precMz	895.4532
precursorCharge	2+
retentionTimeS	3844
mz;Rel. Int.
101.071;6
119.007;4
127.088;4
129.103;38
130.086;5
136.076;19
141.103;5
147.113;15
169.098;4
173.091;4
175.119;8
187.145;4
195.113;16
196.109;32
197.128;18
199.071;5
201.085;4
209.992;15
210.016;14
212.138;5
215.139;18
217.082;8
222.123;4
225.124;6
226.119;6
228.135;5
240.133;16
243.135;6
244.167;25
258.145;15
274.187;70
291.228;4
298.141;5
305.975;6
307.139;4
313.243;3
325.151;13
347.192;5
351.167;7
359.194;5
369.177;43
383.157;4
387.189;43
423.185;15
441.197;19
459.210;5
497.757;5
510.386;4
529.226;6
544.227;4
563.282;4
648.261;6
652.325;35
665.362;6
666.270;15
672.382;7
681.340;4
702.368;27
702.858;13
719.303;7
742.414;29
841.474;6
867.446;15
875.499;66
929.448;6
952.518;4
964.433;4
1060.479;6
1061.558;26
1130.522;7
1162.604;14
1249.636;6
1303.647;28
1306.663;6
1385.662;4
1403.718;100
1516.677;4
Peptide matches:
#1 [Formyl]-TKEPGSTGEPLYLDVR | 90%
Share of listed intensity explained: 45%
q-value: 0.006
Protein: Pyruvate:ferredoxin oxidoreductase (pfo, Q183B6)
Position in protein: 330-345
Taxon: Clostridioides difficile
Observed mass: 1788.892 Da
Explained peaks:
1403.718 → y13
274.187 → y2
875.499 → y7
387.189 → b3
369.177 → b3-H2O
702.368 → y13++
1061.558 → y9
136.076 → imm Y
240.133 → b2-H2O
258.145 → b2
1162.604 → y10
175.119 → y1
665.362 → y5
1249.636 → y11
529.226 → internal-PGSTGE
1306.663 → y12
359.194 → a3

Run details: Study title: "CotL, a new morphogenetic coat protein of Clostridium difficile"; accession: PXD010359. Sample from Clostridioides difficile 630. Experimental condition: strain: 630; material: spores; extract: total spore proteins, urea 8 M. Protein cleavage by trypsin. Measured on Q Exactive HF (HCD).